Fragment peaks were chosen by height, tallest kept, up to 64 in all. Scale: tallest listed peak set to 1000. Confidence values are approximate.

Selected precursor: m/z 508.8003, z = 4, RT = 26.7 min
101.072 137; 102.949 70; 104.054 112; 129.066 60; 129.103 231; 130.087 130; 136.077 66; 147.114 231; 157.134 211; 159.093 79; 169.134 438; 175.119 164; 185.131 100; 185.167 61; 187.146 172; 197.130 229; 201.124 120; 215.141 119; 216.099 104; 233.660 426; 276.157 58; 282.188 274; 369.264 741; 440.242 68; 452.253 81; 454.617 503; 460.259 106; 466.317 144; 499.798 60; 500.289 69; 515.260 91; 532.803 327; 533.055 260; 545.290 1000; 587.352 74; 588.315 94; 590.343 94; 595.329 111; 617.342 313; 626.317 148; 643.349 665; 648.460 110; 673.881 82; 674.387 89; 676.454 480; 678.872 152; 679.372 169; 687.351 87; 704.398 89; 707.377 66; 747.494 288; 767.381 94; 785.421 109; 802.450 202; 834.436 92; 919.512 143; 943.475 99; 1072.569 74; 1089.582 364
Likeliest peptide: RIVPPLAPVPFRDQVAEK (0.90)
PTMs: none
Chemical formula: C94H154N26O24
Intensity explained: 56%
Measured neutral mass: 2031.172 Da
Order taken from the database: R1-V3, P8-V9, P10-A16
Peaks accounted for:
101.072	Q immonium
129.103	y1-H2O+
130.087	y1-NH3+
147.114	y1+
169.134	VP-CO internal
185.131	b3++
197.130	VP internal
233.660	b4++
276.157	y2+
282.188	b5++
369.264	b3+
466.317	b4+
545.290	y9++
643.349	y11++
648.460	a6+
676.454	b6+
678.872	y12++
679.372	y12++ isotope
747.494	b7+
1089.582	y9+

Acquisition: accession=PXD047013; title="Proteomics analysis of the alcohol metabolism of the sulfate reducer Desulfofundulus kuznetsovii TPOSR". The origin of the sample is Desulfofundulus sp. TPOSR. The sample: strain: TPOSR (DSM 110707); genome: GCF_011393055.1; material: cells; treatment: lactate (20 mM) as electron donor; time: mid-exponential phase. Enzyme used for proteolysis: trypsin. Fragmentation: HCD; instrument: Orbitrap Exploris 480.